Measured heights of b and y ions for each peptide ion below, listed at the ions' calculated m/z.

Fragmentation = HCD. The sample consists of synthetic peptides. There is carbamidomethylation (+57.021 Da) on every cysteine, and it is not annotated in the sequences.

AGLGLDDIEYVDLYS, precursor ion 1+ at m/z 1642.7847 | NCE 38
129.066	54 "b2"
242.150	450 "b3"
269.113	105 "y2"
299.171	999 "b4"
412.255	259 "b5"
527.282	539 "b6"
596.293	386 "y5"
642.309	619 "b7"
755.393	130 "b8"
884.436	82 "b9"

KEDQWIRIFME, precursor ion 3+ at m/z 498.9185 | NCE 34
148.060	999 "y1"
187.090	12 "b3²⁺"
251.119	32 "b4²⁺"
258.145	29 "b2"
279.101	89 "y2"
344.158	12 "b5²⁺"
373.172	55 "b3"
478.751	482 "b7²⁺"
497.763	16 "y7²⁺"
501.230	24 "b4"
535.293	343 "b8²⁺"
608.827	532 "b9²⁺"
674.348	90 "b10²⁺"
687.310	36 "b5"
695.354	90 "y5"
800.394	12 "b6"
808.439	46 "y6"
956.495	28 "b7"
994.518	8 "y7"
1069.579	14 "b8"
1216.647	20 "b9"

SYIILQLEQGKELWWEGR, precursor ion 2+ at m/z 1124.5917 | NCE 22
175.119	190 "y1"
232.140	837 "y2"
251.103	228 "b2"
361.183	493 "y3"
364.187	857 "b3"
477.271	715 "b4"
547.262	999 "y4"
590.355	541 "b5"
718.413	458 "b6"
733.342	805 "y5"
829.918	245 "y13²⁺"
831.497	443 "b7"
846.426	587 "y6"
886.460	571 "y14²⁺"
943.002	611 "y15²⁺"
960.540	369 "b8"
975.468	689 "y7"
999.544	303 "y16²⁺"
1088.599	281 "b9"
1103.563	320 "y8"
1145.620	170 "b10"
1160.585	926 "y9"
1273.715	144 "b11"
1288.643	583 "y10"
1402.758	332 "b12"
1417.686	870 "y11"
1515.842	389 "b13"
1530.770	545 "y12"
1658.828	630 "y13"
1701.921	307 "b14"
1771.913	320 "y14"
1888.000	194 "b15"

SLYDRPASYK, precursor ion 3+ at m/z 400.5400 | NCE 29
147.113	294 "y1"
201.123	124 "b2"
310.176	91 "y2"
361.203	164 "y6²⁺"
397.208	39 "y3"
418.717	152 "y7²⁺"
468.245	41 "y4"
500.248	999 "y8²⁺"
527.254	26 "b9²⁺"
556.790	77 "y9²⁺"
565.298	61 "y5"
721.399	32 "y6"
803.405	18 "b7"
836.426	61 "y7"
999.489	7 "y8"

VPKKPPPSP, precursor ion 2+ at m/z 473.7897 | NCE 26
116.071	200 "y1"
197.128	102 "b2"
416.258	97 "b8²⁺"
424.255	999 "y8²⁺"
453.318	115 "b4"
494.261	146 "y5"
750.451	181 "y7"
831.509	130 "b8"
847.504	123 "y8"

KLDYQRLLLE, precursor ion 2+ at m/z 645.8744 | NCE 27
148.060	84 "y1"
242.186	144 "b2"
261.145	235 "y2"
357.213	199 "b3"
374.229	31 "y3"
402.722	12 "b6²⁺"
459.264	78 "b7²⁺"
515.806	648 "b8²⁺"
520.277	30 "b4"
572.348	999 "b9²⁺"
643.414	95 "y5"
648.335	21 "b5"
771.472	103 "y6"
804.436	29 "b6"
917.520	52 "b7"
934.536	284 "y7"
1030.604	124 "b8"
1049.563	614 "y8"
1143.688	39 "b9"
1162.647	388 "y9"

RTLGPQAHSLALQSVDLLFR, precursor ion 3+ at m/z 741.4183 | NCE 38
175.119	289 "y1"
263.161	16 "b5²⁺"
322.187	77 "y2"
327.190	83 "b6²⁺"
362.709	57 "b7²⁺"
371.240	39 "b3"
428.262	150 "b4"
431.238	528 "b8²⁺"
435.271	68 "y3"
474.754	999 "b9²⁺"
525.314	22 "b5"
531.296	282 "b10²⁺"
548.355	576 "y4"
566.815	471 "b11²⁺"
623.357	66 "b12²⁺"
653.373	301 "b6"
663.382	142 "y5"
687.386	49 "b13²⁺"
724.410	831 "b7"
762.451	95 "y6"
837.950	29 "b16²⁺"
849.470	358 "y15²⁺"
849.483	358 "y7"
861.469	101 "b8"
948.501	43 "b9"
977.541	292 "y8"
1033.573	21 "y19²⁺"
1061.585	20 "b10"
1090.625	293 "y9"
1132.622	40 "b11"
1161.663	319 "y10"
1245.706	23 "b12"
1274.747	126 "y11"
1361.779	192 "y12"
1498.838	22 "y13"

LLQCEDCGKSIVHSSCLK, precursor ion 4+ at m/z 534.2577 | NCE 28
147.113	216 "y1"
227.175	347 "b2"
366.179	212 "y6²⁺"
415.713	92 "y7²⁺"
459.232	141 "y12³⁺"
472.255	114 "y8²⁺"
497.575	75 "y13³⁺"
507.260	89 "y4"
515.771	128 "y9²⁺"
540.589	99 "y14³⁺"
593.932	905 "y15³⁺"
608.329	233 "y11²⁺"
625.611	89 "b16³⁺"
636.618	999 "y16³⁺"
663.306	62 "b17³⁺"
674.313	490 "y17³⁺"
688.345	198 "y12²⁺"
731.350	239 "y6"
745.858	191 "y13²⁺"
810.379	303 "y14²⁺"
830.419	152 "y7"
890.395	413 "y15²⁺"
954.424	46 "y16²⁺"